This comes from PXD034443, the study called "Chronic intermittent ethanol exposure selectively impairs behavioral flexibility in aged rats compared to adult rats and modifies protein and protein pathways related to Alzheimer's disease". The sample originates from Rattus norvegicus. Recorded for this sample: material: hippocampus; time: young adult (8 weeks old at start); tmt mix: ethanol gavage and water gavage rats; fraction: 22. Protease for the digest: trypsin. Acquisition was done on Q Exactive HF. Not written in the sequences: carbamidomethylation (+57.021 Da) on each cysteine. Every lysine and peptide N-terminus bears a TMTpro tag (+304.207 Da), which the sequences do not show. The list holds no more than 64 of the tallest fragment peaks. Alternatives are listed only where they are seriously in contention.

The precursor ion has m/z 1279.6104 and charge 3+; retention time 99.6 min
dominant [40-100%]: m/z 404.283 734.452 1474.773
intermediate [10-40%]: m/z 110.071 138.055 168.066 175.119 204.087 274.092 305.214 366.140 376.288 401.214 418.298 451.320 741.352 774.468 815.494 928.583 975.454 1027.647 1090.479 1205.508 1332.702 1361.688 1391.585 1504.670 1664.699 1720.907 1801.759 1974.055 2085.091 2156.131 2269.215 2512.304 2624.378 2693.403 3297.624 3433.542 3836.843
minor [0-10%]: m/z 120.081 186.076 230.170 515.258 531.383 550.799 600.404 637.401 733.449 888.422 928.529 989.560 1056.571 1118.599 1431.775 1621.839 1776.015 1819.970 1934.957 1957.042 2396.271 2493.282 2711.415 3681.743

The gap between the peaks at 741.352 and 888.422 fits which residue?
Measured gap 147.070 versus residue mass 147.068: a match to phenylalanine (F).

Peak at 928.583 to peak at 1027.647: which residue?
gap=99.064; residue=valine (V); residue mass=99.068

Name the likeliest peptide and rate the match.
{"VPVGTGLVFDEQLNDFHCLWDDSFPENPER": "99%"}

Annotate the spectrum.
- y1, 175.119
- y3, 401.214
- y4, 515.258
- y6, 741.352
- y7, 888.422
- y8, 975.454
- y9, 1090.479
- y10, 1205.508
- y11, 1391.585
- y12, 1504.670
- y13, 1664.699
- y14, 1801.759
- y29, 3433.542
- b1, 404.283
- b3, 600.404
- b6, 815.494
- b7, 928.583
- b8, 1027.647
- a1, 376.288
- H immonium, 110.071
- F immonium, 120.081
- whole tag, 305.214
Probably co-isolated: ILNENTEENLFVVHQAIQDLSLQETSAEDTVFQEGHPWK/4 at m/z 1280.15, with y1 451.320, b2 531.383, y2 637.401, y3 734.452, b4 774.468, y5 928.529, b6 989.560, b7 1118.599, y8 1332.702, b9 1361.688, y9 1431.775, b10 1474.773, b11 1621.839, b12 1720.907, b13 1819.970, y14 1934.957, b14 1957.042, b15 2085.091, b16 2156.131, b17 2269.215, b19 2512.304